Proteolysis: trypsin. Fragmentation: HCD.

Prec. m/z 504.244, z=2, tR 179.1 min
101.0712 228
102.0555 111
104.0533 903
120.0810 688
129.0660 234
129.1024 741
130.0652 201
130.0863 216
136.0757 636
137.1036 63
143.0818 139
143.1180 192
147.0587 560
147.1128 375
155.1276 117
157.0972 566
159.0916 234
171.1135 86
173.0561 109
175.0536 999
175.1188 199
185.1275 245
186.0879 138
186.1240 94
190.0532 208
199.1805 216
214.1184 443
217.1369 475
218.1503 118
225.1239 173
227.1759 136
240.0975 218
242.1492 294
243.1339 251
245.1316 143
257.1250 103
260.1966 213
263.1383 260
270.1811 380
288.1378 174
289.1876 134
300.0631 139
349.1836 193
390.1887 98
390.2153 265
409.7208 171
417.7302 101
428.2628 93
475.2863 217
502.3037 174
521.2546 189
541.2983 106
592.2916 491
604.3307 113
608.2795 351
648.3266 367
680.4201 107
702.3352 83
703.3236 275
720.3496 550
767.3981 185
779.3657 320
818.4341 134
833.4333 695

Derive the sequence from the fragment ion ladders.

The neutral mass calculated from the precursor m/z 504.244 and charge 2+ is 1006.473 Da.

Starting from water plus a proton (19.018), the y series reads from the C-terminus:
y1 147.1128: +128.0950 = K
y3 390.2153: +243.1025 = a gap that could be D + K, or D + Q, or E + N, or G + W
y4 521.2546: +131.0393 = M
y5 592.2916: +71.0370 = A
y6 720.3496: +128.0580 = Q
y7 833.4333: +113.0837 = L/I
Step from the final y ion to the whole peptide (MH+): 174.05 = possibly S + S

The b ions, taken from the N-terminus, build up from a proton (1.007):
b ion 175.0536: +174.0463 = possibly S + S
b ion 288.1378: +113.0842 = L/I

So far the sequence reads {174.0463}LQAM{243.1025}K, with masses in place of the unread parts. L = Leu or Ile.

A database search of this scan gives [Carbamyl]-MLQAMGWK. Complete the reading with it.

Gap 174.0463 -> [Carbamyl]-M (174.046)
Gap 243.1025 -> GW (243.101)
Peptide mass: 1006.473 Da (calculated).

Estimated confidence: very high
Ions assigned:
- 147.1128: y1
- 390.2153: y3
- 521.2546: y4
- 592.2916: y5
- 720.3496: y6
- 833.4333: y7
- 175.0536: b1
- 288.1378: b2
- 129.1024: y1-H2O
- 130.0863: y1-NH3
- 703.3236: y6-NH3
- 147.0587: a1
- 101.0712: imm Q
- 104.0533: imm M
- 159.0916: imm W